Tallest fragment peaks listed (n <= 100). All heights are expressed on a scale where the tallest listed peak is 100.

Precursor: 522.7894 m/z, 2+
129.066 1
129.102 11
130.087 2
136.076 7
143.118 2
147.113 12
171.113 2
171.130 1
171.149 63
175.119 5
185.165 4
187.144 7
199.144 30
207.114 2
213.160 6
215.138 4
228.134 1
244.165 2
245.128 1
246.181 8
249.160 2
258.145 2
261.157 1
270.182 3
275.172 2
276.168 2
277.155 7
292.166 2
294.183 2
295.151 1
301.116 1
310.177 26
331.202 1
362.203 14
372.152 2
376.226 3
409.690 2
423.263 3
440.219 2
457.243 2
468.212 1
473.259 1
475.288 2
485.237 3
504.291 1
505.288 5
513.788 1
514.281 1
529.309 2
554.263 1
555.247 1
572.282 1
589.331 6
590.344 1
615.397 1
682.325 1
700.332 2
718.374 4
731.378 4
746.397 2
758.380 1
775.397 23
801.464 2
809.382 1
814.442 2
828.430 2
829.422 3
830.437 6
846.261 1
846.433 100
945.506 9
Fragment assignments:
147.11  y1
275.17  y2
362.20  y3
475.29  y4
589.33  y5
718.37  y6
775.40  y7
846.43  y8
945.51  y9
473.26  y9^2
199.14  b2
270.18  b3
129.10  y1-H2O
130.09  y1-NH3
258.15  y2-NH3
828.43  y8-H2O
171.15  a2
513.79  p-H2O^2
514.28  p-NH3^2
129.07  internal AG
143.12  internal VA-CO
171.11  internal VA
228.13  internal NI
301.12  internal GEN
372.15  internal AGEN
Top hit: VVAGENISQK (very high)
Formula: C44H77N13O16; Calculated monoisotopic mass: 1043.5611 Da; Precursor error: +3.0 ppm; Intensity explained: 67%; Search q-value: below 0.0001; From protein: TonB-dependent receptor plug (Celly_0667, F0RBA0); Observed mass: 1043.564 Da; Stretches of unproven order: none

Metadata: The study's record names Cellulophaga lytica and Pseudosulfitobacter pseudonitzschiae. Conditions of this sample: material: cells from agar colonies; medium: RMAR agar (1.2% agar). Enzymatic digestion was performed using trypsin. Measured on Orbitrap Exploris 480 (HCD).